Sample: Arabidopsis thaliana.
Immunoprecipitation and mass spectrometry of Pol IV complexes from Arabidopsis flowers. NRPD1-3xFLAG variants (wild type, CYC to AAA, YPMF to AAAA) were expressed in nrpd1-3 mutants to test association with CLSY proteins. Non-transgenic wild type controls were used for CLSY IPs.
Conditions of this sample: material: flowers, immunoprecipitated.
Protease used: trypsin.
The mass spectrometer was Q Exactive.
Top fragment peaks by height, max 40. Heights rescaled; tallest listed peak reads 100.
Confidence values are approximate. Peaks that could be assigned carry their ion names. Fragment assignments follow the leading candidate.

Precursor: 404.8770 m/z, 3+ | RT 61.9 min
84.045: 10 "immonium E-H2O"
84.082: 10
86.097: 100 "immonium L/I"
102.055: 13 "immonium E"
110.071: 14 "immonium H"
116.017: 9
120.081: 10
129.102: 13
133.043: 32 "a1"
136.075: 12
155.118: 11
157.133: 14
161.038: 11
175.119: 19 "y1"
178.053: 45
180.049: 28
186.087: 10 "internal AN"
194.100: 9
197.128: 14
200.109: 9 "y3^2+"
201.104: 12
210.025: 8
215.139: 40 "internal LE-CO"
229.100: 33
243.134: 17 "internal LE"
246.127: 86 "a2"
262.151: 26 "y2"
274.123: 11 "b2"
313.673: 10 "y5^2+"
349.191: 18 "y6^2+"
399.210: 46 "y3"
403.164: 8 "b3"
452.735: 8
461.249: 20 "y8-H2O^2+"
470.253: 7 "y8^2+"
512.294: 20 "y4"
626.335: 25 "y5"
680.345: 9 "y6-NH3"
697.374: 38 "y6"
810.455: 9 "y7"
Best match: C(cam)LELANLHSR
Reliability: 0.99
Next best: nothing close
Modified residues: carbamidomethylation on C1 | Elemental formula: C50H85N17O16S | Calculated mass: 1211.6081 Da | Matched intensity: 71% | Bond coverage: 8 of 9